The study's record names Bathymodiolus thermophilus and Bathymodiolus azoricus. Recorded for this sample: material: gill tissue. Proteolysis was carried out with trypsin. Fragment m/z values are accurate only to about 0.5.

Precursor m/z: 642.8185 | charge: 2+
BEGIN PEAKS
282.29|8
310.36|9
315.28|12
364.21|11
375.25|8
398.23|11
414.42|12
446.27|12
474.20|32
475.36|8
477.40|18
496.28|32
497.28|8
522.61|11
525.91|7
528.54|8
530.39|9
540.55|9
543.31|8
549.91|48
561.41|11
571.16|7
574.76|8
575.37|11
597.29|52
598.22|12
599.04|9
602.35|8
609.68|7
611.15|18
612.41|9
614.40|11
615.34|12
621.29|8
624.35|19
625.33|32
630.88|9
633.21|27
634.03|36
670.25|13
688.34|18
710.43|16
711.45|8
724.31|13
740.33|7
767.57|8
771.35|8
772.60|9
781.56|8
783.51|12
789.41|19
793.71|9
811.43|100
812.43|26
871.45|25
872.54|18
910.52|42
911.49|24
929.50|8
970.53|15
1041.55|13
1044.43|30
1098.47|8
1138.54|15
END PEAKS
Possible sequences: {"GDAMVTLTWYK": "near certain, 99%"}
Formula: C59H89N13O17S
Theoretical neutral mass: 1283.6220 Da
Matched intensity: 48%
Cleavages seen: 8 of 10
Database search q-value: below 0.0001
Ions assigned:
496.28,y3
597.29,y4
710.43,y5
811.43,y6
910.52,y7
1041.55,y8
614.40,y10++
375.25,b4
474.20,b5
575.37,b6
688.34,b7
789.41,b8
1138.54,b10
670.25,b7-H2O
771.35,b8-H2O
634.03,parent-H2O++
475.36,b5 isotope
497.28,y3 isotope
598.22,y4 isotope
711.45,y5 isotope
812.43,y6 isotope
911.49,y7 isotope